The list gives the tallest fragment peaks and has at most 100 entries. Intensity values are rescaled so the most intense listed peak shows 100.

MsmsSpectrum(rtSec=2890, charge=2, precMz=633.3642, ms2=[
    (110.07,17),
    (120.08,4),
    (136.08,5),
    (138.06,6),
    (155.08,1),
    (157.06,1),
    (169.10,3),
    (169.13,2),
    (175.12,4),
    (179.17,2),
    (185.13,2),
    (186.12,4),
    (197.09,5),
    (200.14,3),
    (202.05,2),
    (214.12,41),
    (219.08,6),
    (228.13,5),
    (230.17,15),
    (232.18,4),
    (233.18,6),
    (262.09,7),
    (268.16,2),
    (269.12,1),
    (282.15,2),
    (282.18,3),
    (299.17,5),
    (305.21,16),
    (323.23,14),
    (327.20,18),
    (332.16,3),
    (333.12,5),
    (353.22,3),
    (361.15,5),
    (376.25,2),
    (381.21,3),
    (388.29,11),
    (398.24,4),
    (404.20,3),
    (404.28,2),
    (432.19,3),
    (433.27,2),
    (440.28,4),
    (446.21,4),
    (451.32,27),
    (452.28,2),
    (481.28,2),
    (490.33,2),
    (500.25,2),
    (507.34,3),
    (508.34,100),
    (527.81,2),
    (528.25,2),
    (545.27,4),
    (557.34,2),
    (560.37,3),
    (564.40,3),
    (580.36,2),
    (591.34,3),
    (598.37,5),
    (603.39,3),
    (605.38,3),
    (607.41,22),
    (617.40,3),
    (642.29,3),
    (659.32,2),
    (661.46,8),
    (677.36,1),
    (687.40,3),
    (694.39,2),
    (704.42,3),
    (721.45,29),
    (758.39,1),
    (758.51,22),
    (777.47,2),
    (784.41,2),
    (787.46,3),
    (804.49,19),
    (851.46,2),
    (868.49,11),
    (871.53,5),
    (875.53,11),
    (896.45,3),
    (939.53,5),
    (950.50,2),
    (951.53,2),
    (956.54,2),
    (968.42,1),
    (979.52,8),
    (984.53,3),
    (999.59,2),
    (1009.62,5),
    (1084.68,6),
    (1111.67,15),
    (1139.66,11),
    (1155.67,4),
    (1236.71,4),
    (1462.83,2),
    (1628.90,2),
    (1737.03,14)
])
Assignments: y1 at 451.32 | y2 at 508.34 | y3 at 607.41 | y4 at 721.45 | y5 at 868.49 | y6 at 939.53 | b2 at 214.12 | b3 at 327.20 | b4 at 398.24 | b5 at 545.27 | b6 at 659.32 | b7 at 758.39 | y2-H2O at 490.33 | y4-NH3 at 704.42 | y5-CH4SO at 804.49 | y5-NH3 at 851.46 | y6-CH4SO at 875.53 | b2-NH3 at 197.09 | b4-NH3 at 381.21 | b5-CH4SO at 481.28 | b5-NH3 at 528.25 | b6-NH3 at 642.29 | b7-CH4SO at 694.39 | a2 at 186.12 | int. LA at 185.13 | int. NL-CO at 200.14 | int. AM[Oxidation] at 219.08 | int. NL at 228.13 | int. M[Oxidation]N at 262.09 | int. NLA at 299.17 | int. LAM[Oxidation] at 332.16 | int. AM[Oxidation]N at 333.12 | int. M[Oxidation]NV at 361.15 | int. AM[Oxidation]NV at 432.19 | int. NLAM[Oxidation] at 446.21 | tag ion at 305.21
Top candidate: VNLAM[Oxidation]NVGK[TMTpro]
Probability correct: 0.99
Mods: oxidation on M5 and a TMTpro tag on K9
Calculated mass: 1264.7134 Da
Explained intensity: 57%
Cleavages seen: 7 of 8
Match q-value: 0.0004

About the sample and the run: The origin of the sample is Rattus norvegicus. Experimental condition: material: hippocampus; time: young adult (8 weeks old at start); tmt mix: ethanol gavage and water gavage rats; fraction: 5. Proteolysis: trypsin. MS instrument: Q Exactive HF.